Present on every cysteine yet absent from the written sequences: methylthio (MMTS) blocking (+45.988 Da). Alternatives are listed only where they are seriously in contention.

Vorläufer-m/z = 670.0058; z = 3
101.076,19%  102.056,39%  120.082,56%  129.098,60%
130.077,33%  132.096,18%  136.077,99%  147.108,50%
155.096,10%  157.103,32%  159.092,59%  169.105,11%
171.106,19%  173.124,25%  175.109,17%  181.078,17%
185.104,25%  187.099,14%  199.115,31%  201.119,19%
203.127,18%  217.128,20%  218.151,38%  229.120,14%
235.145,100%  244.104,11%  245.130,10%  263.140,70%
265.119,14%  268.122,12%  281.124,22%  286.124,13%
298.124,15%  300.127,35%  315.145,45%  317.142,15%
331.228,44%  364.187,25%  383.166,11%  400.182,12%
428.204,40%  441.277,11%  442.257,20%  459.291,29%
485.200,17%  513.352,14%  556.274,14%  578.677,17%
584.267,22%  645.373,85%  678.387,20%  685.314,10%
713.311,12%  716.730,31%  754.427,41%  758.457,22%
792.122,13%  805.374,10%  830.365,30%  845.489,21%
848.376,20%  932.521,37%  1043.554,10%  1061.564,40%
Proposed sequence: VYTPSDQGVESSIWQLAK
Chance of being right: 99%
PTMs: none; Chemical formula: C90H138N22O30; Calculated mass: 2006.9949 Da; Matched intensity: 48%; Bond coverage: 10 of 17; Observed mass: 2006.996 Da; Stretches of unproven order: V1-Y2, P4-G8, Q15-L16, A17-K18
Assignments:
101.076,19%(none)  102.056,39%(Imm-E)  120.082,56%(none)  129.098,60%(none)
130.077,33%(none)  132.096,18%(none)  136.077,99%(Imm-Y)  147.108,50%(none)
155.096,10%(none)  157.103,32%(none)  159.092,59%(Imm-W)  169.105,11%(none)
171.106,19%(none)  173.124,25%(none)  175.109,17%(none)  181.078,17%(none)
185.104,25%(none)  187.099,14%(none)  199.115,31%(none)  201.119,19%(none)
203.127,18%(none)  217.128,20%(none)  218.151,38%(y2)  229.120,14%(internal VE)
235.145,100%(a2)  244.104,11%(none)  245.130,10%(b2-H2O)  263.140,70%(b2)
265.119,14%(internal YT)  268.122,12%(none)  281.124,22%(none)  286.124,13%(none)
298.124,15%(none)  300.127,35%(none)  315.145,45%(internal WQ)  317.142,15%(none)
331.228,44%(none)  364.187,25%(b3)  383.166,11%(none)  400.182,12%(internal DQGV)
428.204,40%(none)  441.277,11%(none)  442.257,20%(none)  459.291,29%(y4)
485.200,17%(internal PSDQG)  513.352,14%(none)  556.274,14%(none)  578.677,17%(none)
584.267,22%(internal PSDQGV)  645.373,85%(y5)  678.387,20%(none)  685.314,10%(none)
713.311,12%(none)  716.730,31%(none)  754.427,41%(none)  758.457,22%(y6)
792.122,13%(none)  805.374,10%(none)  830.365,30%(b8-H2O)  845.489,21%(y7)
848.376,20%(b8)  932.521,37%(y8)  1043.554,10%(y9-H2O)  1061.564,40%(y9)

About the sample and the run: Sample: Solanum tuberosum. The study compares tuber proteomes of potato cultivars and diploid Solanum hybrid clones that are highly resistant or susceptible to the soft-rot bacterium Dickeya solani. Tubers were wounded and inoculated with bacteria, mock-inoculated with water, or left intact, and sampled 8 hours later for label-free proteomics. Recorded for this sample: material: tuber tissue. Peptides were produced with trypsin as the protease. Note that the instrument was Q Exactive.